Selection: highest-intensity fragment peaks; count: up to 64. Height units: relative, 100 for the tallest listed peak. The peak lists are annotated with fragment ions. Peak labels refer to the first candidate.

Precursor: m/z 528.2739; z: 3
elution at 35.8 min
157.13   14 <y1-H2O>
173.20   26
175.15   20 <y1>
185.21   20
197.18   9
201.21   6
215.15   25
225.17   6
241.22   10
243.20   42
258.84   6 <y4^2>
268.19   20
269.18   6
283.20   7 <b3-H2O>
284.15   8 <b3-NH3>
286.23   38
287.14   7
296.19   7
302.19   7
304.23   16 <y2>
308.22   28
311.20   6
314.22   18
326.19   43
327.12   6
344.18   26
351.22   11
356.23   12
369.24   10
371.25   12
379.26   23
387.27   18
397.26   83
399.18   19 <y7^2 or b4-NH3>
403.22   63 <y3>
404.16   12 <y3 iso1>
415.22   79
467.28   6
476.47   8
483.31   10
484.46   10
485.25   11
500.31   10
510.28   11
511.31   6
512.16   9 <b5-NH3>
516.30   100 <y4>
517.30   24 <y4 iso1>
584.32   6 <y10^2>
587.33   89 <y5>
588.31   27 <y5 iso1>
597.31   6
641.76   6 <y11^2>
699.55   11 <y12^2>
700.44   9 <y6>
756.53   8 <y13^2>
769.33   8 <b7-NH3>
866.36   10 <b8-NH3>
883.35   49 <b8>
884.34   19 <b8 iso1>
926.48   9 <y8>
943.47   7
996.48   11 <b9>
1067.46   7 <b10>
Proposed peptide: ANDDLKEN[Ammonia-loss]IAIVER
Assignment confidence: weak, 60%
Other contenders: AN[Ammonia-loss]DDLKENIAIVER (very weak, 5%); something else (very weak, 35%)
Neutral mass: 1581.800 Da

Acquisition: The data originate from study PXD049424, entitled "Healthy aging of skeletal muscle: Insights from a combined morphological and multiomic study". Material from Homo sapiens was analysed. Experimental condition: material: skeletal muscle biopsy; clinical group: healthy (no neuromuscular disorder); extract: whole tissue protein lysate, tryptic digest. The protease used was trypsin. Fragmentation was carried out by HCD, with Orbitrap Fusion Lumos as the instrument. The fragment scans are low resolution (about ±0.5 m/z).